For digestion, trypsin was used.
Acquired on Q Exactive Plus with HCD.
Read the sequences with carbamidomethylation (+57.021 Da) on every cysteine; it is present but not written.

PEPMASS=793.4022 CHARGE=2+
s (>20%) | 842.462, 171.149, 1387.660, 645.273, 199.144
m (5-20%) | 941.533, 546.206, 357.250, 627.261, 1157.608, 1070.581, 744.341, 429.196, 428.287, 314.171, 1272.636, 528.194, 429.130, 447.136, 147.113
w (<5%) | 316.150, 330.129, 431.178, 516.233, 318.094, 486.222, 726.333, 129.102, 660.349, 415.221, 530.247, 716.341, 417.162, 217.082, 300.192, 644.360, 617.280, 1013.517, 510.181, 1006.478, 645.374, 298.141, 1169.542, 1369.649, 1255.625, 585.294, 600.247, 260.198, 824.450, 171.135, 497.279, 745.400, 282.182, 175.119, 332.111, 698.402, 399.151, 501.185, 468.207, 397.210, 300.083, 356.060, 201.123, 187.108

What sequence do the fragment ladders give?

The precursor at m/z 793.4022 with charge 2+ has a neutral mass of 1584.790 Da.

Reading from the C-terminal end, the y series starts at water plus a proton (19.018):
y1 147.113: +128.095 = K
y2 260.198: +113.085 = L/I
y3 357.250: +97.052 = P
y4 428.287: +71.037 = A
y6 644.360: +216.073 = perhaps D + T, or E + S (order unknown)
y7 745.400: +101.040 = T
y8 842.462: +97.062 = P
y9 941.533: +99.071 = V
y10 1070.581: +129.048 = E
y11 1157.608: +87.027 = S
y12 1272.636: +115.028 = D
y13 1387.660: +115.024 = D
From: last y ion; to: whole peptide (MH+); difference: 198.14 = possibly V + V

b series, read from the N-terminus, starting from a proton (1.007):
b2 199.144: +198.137 = possibly V + V
b3 314.171: +115.027 = D
b4 429.196: +115.025 = D
b5 516.233: +87.037 = S
b6 645.273: +129.040 = E
b7 744.341: +99.068 = V

What the steps support is [198.137]DDSEVPT[216.073]APLK; they leave the rest open. I and L are not distinguished.

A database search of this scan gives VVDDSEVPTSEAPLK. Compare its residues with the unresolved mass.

198.137: VV, 198.137 by calculation
216.073: SE, 216.075 by calculation
Calculated mass 1584.788 Da; observed 1584.790 Da.

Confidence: 99%
Matched peaks: 147.113 y1 | 260.198 y2 | 357.250 y3 | 428.287 y4 | 644.360 y6 | 745.400 y7 | 842.462 y8 | 941.533 y9 | 1070.581 y10 | 1157.608 y11 | 1272.636 y12 | 1387.660 y13 | 199.144 b2 | 314.171 b3 | 429.196 b4 | 516.233 b5 | 645.273 b6 | 744.341 b7 | 129.102 y1-H2O | 824.450 y8-H2O | 1369.649 y13-H2O | 627.261 b6-H2O | 726.333 b7-H2O | 171.149 a2 | 617.280 a6 | 217.082 internal SE | 282.182 internal APL | 298.141 internal EAP | 300.083 internal DDS-H2O | 316.150 internal SEV | 318.094 internal DDS | 330.129 internal VDD | 332.111 internal DSE | 417.162 internal VDDS | 431.178 internal DSEV | 447.136 internal DDSE | 486.222 internal PTSEA